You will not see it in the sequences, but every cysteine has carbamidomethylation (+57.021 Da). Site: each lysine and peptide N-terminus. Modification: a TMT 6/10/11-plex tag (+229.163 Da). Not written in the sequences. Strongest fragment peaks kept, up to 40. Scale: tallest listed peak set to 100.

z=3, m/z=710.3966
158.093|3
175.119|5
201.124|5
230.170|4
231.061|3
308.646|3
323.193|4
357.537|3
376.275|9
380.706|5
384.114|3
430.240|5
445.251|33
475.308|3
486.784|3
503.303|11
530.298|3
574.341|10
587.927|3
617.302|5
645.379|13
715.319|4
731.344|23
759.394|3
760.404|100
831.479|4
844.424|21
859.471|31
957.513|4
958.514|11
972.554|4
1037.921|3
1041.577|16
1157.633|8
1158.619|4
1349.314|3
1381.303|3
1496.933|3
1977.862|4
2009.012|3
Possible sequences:
1. SSVAADVISLLLNGDGGVGR	0.99
Modifications: only the fixed ones | Chemical formula: C88[13C]4H158N25[15N]O31 | Mass error: -0.5 ppm | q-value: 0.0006 | Source protein: Thrombomodulin (THBD, P07204) | Neutral mass: 2128.168 Da
Fragment ions:
158.09 → y1-NH3
175.12 → y1
201.12 → int. IS
230.17 → intact tag
445.25 → y5
475.31 → a3
503.30 → b3
574.34 → b4
617.30 → y7
645.38 → b5
731.34 → y8
760.40 → b6
831.48 → a7
844.42 → y9
859.47 → b7
957.51 → y10
972.55 → b8
1041.58 → b9-H2O
1157.63 → y12

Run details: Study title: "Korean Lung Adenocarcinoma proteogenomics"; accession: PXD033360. Taxon: Homo sapiens. Sample details: material: lung tissue; clinical group: never-smoker lung adenocarcinoma without EGFR or ALK alteration; extract: tryptic peptides, high-pH reversed-phase fraction, global proteome; fraction: 23. The digestion used trypsin. These are HCD spectra acquired on Q Exactive.